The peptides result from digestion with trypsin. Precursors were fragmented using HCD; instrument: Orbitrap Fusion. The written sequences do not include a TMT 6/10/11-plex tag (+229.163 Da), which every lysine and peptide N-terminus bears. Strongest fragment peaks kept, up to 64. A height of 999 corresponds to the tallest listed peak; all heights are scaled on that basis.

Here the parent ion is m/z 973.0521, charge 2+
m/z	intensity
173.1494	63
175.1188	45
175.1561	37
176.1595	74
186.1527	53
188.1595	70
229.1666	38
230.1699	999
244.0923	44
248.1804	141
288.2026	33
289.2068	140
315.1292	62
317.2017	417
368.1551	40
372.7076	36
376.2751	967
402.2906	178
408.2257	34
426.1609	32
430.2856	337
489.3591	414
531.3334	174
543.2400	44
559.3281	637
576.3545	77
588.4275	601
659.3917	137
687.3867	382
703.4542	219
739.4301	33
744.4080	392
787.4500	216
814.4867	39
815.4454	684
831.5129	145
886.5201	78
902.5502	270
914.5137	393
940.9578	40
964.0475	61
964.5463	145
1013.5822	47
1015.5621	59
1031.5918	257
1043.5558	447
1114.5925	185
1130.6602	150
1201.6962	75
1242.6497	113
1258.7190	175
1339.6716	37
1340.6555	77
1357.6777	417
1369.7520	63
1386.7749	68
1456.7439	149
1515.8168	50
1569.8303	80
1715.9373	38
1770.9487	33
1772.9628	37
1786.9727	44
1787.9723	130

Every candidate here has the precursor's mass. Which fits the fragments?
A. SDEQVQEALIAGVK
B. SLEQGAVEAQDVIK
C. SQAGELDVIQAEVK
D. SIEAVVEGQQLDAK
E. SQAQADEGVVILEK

The answer is SLEQGAVEAQDVIK, option B. Totals of matched b and y ions: 3 for A, 25 for B, 5 for C, 7 for D and 3 for E.

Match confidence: high, 99%
Annotation:
230.1699 → cleaved tag
244.0923 → int QD
289.2068 → a1
315.1292 → int EQG
317.2017 → b1
376.2751 → y1
402.2906 → a2
430.2856 → b2
489.3591 → y2
531.3334 → a3
559.3281 → b3
588.4275 → y3
659.3917 → a4
687.3867 → b4
703.4542 → y4
744.4080 → b5
787.4500 → a6
814.4867 → y5-17
815.4454 → b6
831.5129 → y5
886.5201 → a7
902.5502 → y6
914.5137 → b7
964.0475 → precursor-18(2+)
964.5463 → precursor-17(2+)
1013.5822 → y7-18
1015.5621 → a8
1031.5918 → y7
1043.5558 → b8
1114.5925 → b9
1130.6602 → y8
1201.6962 → y9
1242.6497 → b10
1258.7190 → y10
1339.6716 → b11-18
1340.6555 → b11-17
1357.6777 → b11
1369.7520 → y11-17
1386.7749 → y11
1456.7439 → b12
1515.8168 → y12
1569.8303 → b13